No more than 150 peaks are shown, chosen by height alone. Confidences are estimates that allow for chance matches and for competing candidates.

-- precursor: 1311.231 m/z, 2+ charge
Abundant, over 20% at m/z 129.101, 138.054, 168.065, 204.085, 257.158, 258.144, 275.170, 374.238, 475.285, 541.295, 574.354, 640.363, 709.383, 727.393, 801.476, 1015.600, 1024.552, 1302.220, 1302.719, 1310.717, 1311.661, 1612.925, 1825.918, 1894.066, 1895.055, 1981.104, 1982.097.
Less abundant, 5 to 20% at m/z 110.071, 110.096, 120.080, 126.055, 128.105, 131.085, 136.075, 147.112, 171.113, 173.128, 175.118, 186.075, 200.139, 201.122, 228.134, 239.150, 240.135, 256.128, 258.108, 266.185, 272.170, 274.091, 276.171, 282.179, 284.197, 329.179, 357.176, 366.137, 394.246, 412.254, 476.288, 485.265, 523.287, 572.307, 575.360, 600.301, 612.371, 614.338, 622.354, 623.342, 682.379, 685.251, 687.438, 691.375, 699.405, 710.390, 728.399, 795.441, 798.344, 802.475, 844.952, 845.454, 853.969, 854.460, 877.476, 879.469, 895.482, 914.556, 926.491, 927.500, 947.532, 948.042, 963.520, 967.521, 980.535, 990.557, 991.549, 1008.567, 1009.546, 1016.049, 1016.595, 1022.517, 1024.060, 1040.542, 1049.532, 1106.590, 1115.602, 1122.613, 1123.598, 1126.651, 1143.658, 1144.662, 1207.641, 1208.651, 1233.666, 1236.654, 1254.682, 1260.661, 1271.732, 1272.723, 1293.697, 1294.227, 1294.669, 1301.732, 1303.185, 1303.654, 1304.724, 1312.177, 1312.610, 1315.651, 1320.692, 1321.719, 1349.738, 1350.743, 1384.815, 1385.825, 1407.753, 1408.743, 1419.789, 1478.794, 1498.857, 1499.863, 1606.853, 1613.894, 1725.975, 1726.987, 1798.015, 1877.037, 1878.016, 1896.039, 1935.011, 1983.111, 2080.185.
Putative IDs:
1. (+43.01)-LKQEVSPALNNLQQTLNIVTVQK: 50%
2. LK(+43.01)QEVSPALNNLQQTLNIVTVQK: 15%
Localization is not certain.
Precursor neutral mass: 2620.447 Da
Fragment assignments, assuming the first:
ion	m/z
y1	147.112
y2	275.170
y3	374.238
y4	475.285
y5	574.354
y6	687.438
y7	801.476
y8	914.556
y9	1015.600
y10	1143.658
y11	1271.732
y12	1384.815
y13	1498.857
y14	1612.925
y15	1725.975
y17	1894.066
y17^2	947.532
y18	1981.104
y19	2080.185
b9	1009.546
b10	1123.598
b13	1478.794
b14	1606.853
b15^2	854.460
b17	1935.011
b18^2	1024.552
y2-H2O	257.158
y2-NH3	258.144
y10-NH3	1126.651
y11-NH3	1254.682
y17-NH3	1877.037
b5-H2O	623.342
b8-NH3	879.469
b10-NH3	1106.590
b15-H2O^2	845.454
b18-NH3^2	1016.049
b20-H2O^2	1115.602
a1	129.101
prec-H2O^2	1302.220
internal-VT-CO	173.128
internal-LN-CO	200.139
internal-VT	201.122
internal-LN	228.134
internal-SPA	256.128
internal-QE	258.108
internal-PAL	282.179
internal-TLN	329.179
internal-QEV	357.176
y2 iso1	276.171
y4 iso1	476.288
y5 iso1	575.360
y7 iso1	802.475
y17^2 iso1	948.042
y9 iso1	1016.595
y10 iso1	1144.662
prec-H2O^2 iso1	1302.719
y12 iso1	1385.825
y13 iso1	1499.863
y15 iso1	1726.987
y17 iso1	1895.055
y18 iso1	1982.097
y18 iso2	1983.111

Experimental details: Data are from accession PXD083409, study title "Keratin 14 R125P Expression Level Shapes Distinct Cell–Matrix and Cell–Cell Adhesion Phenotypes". Species of origin: Homo sapiens. Experimental condition: material: integrin adhesion complexes from keratinocytes; time: 72 h culture; extract: DTBP-crosslinked integrin adhesion complex isolation, in-gel trypsin digestion. Peptides were generated by digestion with trypsin. Instrument of acquisition: Q Exactive HF.